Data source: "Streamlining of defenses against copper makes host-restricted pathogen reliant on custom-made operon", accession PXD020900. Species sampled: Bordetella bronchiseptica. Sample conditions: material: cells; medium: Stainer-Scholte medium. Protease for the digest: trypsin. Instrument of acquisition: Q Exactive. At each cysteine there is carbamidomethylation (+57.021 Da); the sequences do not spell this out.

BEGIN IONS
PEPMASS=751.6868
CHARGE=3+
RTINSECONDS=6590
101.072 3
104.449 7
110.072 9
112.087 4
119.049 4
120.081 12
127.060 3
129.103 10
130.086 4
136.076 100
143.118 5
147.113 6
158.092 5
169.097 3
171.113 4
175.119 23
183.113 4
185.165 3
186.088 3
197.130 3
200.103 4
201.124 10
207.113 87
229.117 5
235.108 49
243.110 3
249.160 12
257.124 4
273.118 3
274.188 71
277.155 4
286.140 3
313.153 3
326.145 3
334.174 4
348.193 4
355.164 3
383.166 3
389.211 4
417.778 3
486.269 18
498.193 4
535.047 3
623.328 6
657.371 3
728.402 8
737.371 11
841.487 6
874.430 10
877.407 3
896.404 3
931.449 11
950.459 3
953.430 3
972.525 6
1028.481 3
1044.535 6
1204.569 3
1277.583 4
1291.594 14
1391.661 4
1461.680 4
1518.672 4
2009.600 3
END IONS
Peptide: AYLDGSGGAAVSCLGHNHPDVR
Posterior probability: 99%
Lower-ranked matches: none
Calculated monoisotopic mass: 2252.0393 Da
Precursor mass error: -0.3 ppm
Intensity explained: 78%
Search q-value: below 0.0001
From protein: Aminotransferase, class III (L490_3054, A0ABR4RB71)
Location: 33-54
Assignments: Y immonium = 136.076 | a2 = 207.113 | y2 = 274.188 | b2 = 235.108 | y1 = 175.119 | y4 = 486.269 | y11 = 1291.594 | internal YL-CO = 249.160 | y6 = 737.371 | y8 = 931.449 | internal LD-CO = 201.124 | y7 = 874.430 | H immonium = 110.072 | y5 = 623.328 | y9 = 1044.535 | internal LD = 229.117 | y1-NH3 = 158.092 | internal AV-CO = 143.118 | internal AV = 171.113 | internal YL = 277.155 | internal GAA = 200.103 | internal GGAA = 257.124 | b3 = 348.193 | R-NH3 immonium = 112.087 | y3 = 389.211 | y19^2 = 953.430 | internal LDG = 286.140 | internal GGA = 186.088 | internal SGGA = 273.118 | y10 = 1204.569